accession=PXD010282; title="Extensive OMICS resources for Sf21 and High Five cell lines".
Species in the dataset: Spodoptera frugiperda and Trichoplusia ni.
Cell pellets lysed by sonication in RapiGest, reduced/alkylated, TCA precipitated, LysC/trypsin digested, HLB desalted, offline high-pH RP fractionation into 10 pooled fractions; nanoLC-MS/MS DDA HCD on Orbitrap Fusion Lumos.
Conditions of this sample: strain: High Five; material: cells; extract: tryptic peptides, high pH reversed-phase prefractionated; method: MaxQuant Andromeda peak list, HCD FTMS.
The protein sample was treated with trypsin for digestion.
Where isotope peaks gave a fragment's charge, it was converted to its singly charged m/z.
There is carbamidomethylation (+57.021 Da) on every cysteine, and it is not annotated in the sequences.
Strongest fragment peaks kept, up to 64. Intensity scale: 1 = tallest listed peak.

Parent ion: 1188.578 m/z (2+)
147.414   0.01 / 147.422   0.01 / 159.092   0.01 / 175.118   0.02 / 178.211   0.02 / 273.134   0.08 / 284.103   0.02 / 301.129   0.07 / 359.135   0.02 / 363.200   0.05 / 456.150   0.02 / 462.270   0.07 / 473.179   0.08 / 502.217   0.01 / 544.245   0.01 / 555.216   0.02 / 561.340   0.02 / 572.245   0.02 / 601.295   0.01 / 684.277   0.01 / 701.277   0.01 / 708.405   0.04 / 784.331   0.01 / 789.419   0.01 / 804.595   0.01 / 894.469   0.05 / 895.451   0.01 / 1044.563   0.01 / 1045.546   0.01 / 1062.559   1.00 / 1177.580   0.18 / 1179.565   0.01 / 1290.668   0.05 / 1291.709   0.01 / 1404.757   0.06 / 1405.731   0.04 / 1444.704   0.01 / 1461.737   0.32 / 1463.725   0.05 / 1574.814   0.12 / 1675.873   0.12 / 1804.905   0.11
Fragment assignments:
175.118,y1
363.200,y3
462.270,y4
561.340,y5
708.405,y6
894.469,y8
1062.559,y10
1177.580,y11
1290.668,y12
1461.737,y14
1574.814,y15
1675.873,y16
1804.905,y17
301.129,b2
473.179,b4
572.245,b5
1044.563,y10-H2O
1045.546,y10-NH3
1444.704,y14-NH3
284.103,b2-NH3
456.150,b4-NH3
555.216,b5-NH3
784.331,b7-H2O
273.134,a2
1179.565,parent-H2O(2+)
359.135,WGD internal
601.295,PAGEFV internal
159.092,immonium W
Peptide: NWGDVETLGNLDPAGEFVVSTR (prob. 0.99)
Calculated monoisotopic mass: 2375.1394 Da
Backbone bonds with an ion: 15 of 21
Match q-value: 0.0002